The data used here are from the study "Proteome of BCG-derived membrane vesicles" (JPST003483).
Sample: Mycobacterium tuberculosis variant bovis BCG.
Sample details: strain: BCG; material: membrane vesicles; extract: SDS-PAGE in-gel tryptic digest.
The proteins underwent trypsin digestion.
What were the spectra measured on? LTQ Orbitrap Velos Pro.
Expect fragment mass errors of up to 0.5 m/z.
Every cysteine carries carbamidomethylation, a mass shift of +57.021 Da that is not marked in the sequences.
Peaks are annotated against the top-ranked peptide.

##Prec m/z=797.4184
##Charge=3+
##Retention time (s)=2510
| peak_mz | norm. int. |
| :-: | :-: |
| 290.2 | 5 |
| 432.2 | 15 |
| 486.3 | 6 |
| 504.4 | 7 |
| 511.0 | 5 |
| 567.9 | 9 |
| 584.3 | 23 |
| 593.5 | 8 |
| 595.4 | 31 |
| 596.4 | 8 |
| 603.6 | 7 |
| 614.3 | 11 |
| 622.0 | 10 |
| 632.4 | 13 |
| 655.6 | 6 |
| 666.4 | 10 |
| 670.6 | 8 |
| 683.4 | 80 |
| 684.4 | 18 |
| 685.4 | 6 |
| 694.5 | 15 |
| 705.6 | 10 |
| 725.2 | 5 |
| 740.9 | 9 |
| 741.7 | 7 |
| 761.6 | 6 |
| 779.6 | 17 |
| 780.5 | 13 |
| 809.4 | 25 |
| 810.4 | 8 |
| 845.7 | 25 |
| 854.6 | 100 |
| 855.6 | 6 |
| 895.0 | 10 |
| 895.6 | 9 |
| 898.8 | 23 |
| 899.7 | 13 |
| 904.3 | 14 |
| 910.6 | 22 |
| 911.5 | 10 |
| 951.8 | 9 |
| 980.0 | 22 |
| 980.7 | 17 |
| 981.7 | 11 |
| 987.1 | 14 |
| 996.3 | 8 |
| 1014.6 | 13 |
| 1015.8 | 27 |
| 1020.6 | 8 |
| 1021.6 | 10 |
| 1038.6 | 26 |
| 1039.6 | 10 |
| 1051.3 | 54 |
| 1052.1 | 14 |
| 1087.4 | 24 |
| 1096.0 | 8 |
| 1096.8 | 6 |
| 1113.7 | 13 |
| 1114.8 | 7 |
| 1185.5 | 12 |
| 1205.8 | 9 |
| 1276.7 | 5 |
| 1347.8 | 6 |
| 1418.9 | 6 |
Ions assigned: y2 = 290.2, y4 = 432.2, y5 = 595.4, y6 = 694.5, y7 = 809.4, y8 = 910.6, y10 = 1038.6, y11 = 1185.5, y11^2 = 593.5, y16^2 = 854.6, y17^2 = 904.3, y19^2 = 996.3, y21^2 = 1096.0, b6 = 584.3, b7 = 683.4, b10 = 1021.6, b11^2 = 567.9, b12 = 1205.8, b12^2 = 603.6, b14^2 = 705.6, b15^2 = 740.9, b18^2 = 898.8, b19^2 = 980.0, b20^2 = 1015.8, b21^2 = 1051.3, y10-H2O = 1020.6, y16-H2O^2 = 845.7, y19-H2O^2 = 987.1, y21-H2O^2 = 1087.4, b7-NH3 = 666.4, y5 M+1 = 596.4, b7 M+1 = 684.4, y7 M+1 = 810.4, y8 M+1 = 911.5, y10 M+1 = 1039.6
Leading candidate: AQAEALVPQLLAFGATDVYAADR 0.99
PTMs: none
Theoretical neutral mass: 2389.2278 Da
Backbone bonds with an ion: 16 of 22
Neutral mass: 2389.233 Da
Residues the ladder does not order: A1-Q2, A3-E4, A5-L6, P8-L10, D22-R23